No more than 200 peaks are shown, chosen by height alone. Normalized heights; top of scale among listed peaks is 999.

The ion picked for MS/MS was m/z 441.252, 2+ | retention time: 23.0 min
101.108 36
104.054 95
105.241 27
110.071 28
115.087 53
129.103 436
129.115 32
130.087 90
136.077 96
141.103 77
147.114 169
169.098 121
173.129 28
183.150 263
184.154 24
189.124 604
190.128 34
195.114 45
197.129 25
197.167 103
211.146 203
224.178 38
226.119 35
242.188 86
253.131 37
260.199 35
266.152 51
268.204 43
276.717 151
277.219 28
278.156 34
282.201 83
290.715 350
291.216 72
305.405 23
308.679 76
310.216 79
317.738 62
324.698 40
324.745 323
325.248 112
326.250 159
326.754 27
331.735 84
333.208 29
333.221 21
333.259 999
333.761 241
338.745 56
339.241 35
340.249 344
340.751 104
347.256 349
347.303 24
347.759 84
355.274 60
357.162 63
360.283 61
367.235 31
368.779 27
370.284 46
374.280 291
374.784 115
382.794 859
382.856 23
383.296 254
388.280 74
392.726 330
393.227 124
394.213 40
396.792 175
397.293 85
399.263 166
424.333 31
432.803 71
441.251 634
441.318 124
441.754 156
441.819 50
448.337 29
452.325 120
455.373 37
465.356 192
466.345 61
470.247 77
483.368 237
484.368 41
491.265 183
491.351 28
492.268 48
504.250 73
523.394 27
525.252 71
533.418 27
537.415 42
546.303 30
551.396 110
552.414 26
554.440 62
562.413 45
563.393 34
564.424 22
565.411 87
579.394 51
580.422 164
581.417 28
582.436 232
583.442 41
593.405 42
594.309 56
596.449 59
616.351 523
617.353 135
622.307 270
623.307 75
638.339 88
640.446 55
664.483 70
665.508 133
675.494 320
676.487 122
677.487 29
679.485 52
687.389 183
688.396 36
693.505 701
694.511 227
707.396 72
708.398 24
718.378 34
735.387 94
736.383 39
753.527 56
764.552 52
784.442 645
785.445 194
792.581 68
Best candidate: PPAPQMIK - 98%
Modified residues: none
Elemental formula: C40H68N10O10S
Backbone bonds with an ion: 6 of 7
Residues whose order the peaks leave open: P4-Q5
Identified fragments: K immonium at 101.108 | M immonium at 104.054 | y1-H2O at 129.103 | y1-NH3 at 130.087 | y1 at 147.114 | b2 at 195.114 | y2-H2O at 242.188 | y2 at 260.199 | b3 at 266.152 | y5^2+ at 308.679 | y7^2+ at 392.726 | y7^2+ M+1 at 393.227 | precursor^2+ at 441.251 | precursor^2+ M+1 at 441.754 | b5 at 491.265 | b5 M+1 at 492.268 | a6 at 594.309 | y5 at 616.351 | y5 M+1 at 617.353 | b6 at 622.307 | b6 M+1 at 623.307 | y6 at 687.389 | y6 M+1 at 688.396 | a7 at 707.396 | a7 M+1 at 708.398 | b7 at 735.387 | y7 at 784.442 | y7 M+1 at 785.445

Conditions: The specimen is from Desulfofundulus sp. TPOSR. Digestion of the proteins employed trypsin. The spectra come from Orbitrap Exploris 480, and fragmentation was by HCD.